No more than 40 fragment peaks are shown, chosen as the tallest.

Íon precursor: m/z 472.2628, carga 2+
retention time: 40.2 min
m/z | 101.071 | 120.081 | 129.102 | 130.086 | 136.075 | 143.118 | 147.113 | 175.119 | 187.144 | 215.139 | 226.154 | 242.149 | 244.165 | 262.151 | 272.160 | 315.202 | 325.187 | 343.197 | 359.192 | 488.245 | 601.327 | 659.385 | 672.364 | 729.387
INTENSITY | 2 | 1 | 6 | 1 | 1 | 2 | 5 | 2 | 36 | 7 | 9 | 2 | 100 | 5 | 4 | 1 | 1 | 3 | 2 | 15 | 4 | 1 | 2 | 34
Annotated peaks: y1 175.119, y2 262.151, y4 488.245, y5 601.327, y6 672.364, y7 729.387, b2 215.139, b3 272.160, b4 343.197, b4-H2O 325.187, a2 187.144, a3 244.165, a4 315.202, internal LGA 242.149
Call: TLGAIPESR, 99%
Modifications: none; Theoretical neutral mass: 942.5134 Da; Precursor error: -2.5 ppm; Bond coverage: 6 of 8; Precursor neutral mass: 942.511 Da; Stretches of unproven order: T1-L2, P6-E7

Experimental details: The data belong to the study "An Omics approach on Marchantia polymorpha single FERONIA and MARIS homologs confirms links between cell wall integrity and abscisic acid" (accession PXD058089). Organism(s): Marchantia polymorpha. Conditions of this sample: run type: fraction series; material: thallus with rhizoids; pooled conditions: Tak-1, Tak-2, Mpfer-1, Mpmri-1; extract: strong cation exchange fractionation; fraction: SCX fraction 6. The proteins underwent trypsin digestion. Spectra from Q Exactive Plus, fragmentation method HCD.